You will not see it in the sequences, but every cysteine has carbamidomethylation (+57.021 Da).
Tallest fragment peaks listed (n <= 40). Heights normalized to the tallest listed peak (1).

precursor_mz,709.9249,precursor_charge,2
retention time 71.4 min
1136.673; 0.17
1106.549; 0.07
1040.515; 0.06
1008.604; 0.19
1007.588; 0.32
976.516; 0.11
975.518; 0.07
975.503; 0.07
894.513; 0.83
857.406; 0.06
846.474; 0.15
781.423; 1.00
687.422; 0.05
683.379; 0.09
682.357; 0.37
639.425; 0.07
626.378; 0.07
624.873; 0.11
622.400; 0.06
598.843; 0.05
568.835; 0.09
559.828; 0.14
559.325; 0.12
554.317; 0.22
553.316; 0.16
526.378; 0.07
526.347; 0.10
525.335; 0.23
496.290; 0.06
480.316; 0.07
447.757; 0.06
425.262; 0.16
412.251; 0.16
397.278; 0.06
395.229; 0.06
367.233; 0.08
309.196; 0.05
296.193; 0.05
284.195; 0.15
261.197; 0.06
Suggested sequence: AVLQLLVEGALHR [near certain, 99%]
Modifications: none | Formula: C64H111N19O17 | Monoisotopic mass: 1417.8405 Da | Mass error: -3.7 ppm | Matched intensity: 64% | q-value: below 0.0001 | Protein: Integrator complex subunit 5 (INTS5, Q6P9B9) | Location: 687-699 | Organism: Homo sapiens | Precursor neutral mass: 1417.835 Da
Peaks accounted for:
284.195 → b3
395.229 → b4-NH3
412.251 → b4
425.262 → y3
447.757 → y8(2+)
496.290 → y4
525.335 → b5
553.316 → y5
559.325 → y10-H2O(2+)
559.828 → y10-H2O(2+) M+1
624.873 → y11(2+)
682.357 → y6
781.423 → y7
894.513 → y8
1007.588 → y9

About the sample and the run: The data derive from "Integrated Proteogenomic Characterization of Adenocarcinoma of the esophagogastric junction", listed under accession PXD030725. The biological source of the sample is Homo sapiens. Tissue ground under liquid nitrogen, lysed, TCA precipitated, trypsin digested; phosphopeptides enriched by IMAC; nanoElute reversed-phase gradient, timsTOF Pro in PASEF mode. Conditions of this sample: material: esophagogastric junction tissue. Peptides were produced with trypsin as the protease.